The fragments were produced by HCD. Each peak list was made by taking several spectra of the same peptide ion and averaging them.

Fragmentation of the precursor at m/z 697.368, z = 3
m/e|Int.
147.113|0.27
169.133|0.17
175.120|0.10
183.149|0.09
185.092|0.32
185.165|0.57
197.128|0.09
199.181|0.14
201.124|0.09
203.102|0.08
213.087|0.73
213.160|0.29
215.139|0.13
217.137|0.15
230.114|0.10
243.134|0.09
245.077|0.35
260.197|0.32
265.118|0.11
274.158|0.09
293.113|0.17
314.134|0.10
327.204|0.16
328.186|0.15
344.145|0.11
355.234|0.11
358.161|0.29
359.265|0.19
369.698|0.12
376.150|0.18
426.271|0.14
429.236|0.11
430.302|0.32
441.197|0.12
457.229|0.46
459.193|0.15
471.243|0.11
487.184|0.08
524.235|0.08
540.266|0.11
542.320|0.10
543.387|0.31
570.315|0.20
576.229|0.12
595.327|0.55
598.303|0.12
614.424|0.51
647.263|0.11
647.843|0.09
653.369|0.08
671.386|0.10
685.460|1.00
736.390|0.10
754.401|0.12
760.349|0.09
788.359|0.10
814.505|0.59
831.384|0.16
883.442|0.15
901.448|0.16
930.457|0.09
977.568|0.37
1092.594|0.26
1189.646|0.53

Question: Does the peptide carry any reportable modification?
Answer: No, nothing to report.

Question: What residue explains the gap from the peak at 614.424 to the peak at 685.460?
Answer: The peaks are 71.036 apart, matching alanine (A) with residue mass 71.037.

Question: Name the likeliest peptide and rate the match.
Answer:
- LVDEITTEPDYEAALAVLK, 99%

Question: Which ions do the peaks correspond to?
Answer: 685.460 is y7 | 213.087 is internal-PD | 814.505 is y8 | 185.165 is a2 | 595.327 is y11++ | 1189.646 is y11 | 614.424 is y6 | 457.229 is b4 | 977.568 is y9 | 245.077 is internal-DE | 430.302 is y4 | 260.197 is y2 | 185.092 is internal-PD-CO | 543.387 is y5 | 213.160 is b2 | 358.161 is internal-DEI | 147.113 is y1 | 1092.594 is y10 | 570.315 is b5 | 359.265 is y3 | 376.150 is internal-PDY | 293.113 is internal-YE | 327.204 is internal-AALA | 901.448 is b8 | 883.442 is b8-H2O | 328.186 is b3 | 215.139 is internal-IT | 576.229 is internal-PDYEA | 754.401 is b7-H2O | 344.145 is internal-VDE | 647.263 is internal-PDYEAA | 355.234 is internal-ALAV | 429.236 is a4 | 265.118 is internal-YE-CO | 542.320 is a5 | 197.128 is internal-IT-H2O | 243.134 is internal-EI | 203.102 is internal-TT

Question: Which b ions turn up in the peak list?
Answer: b2, b3, b4, b5 and b8.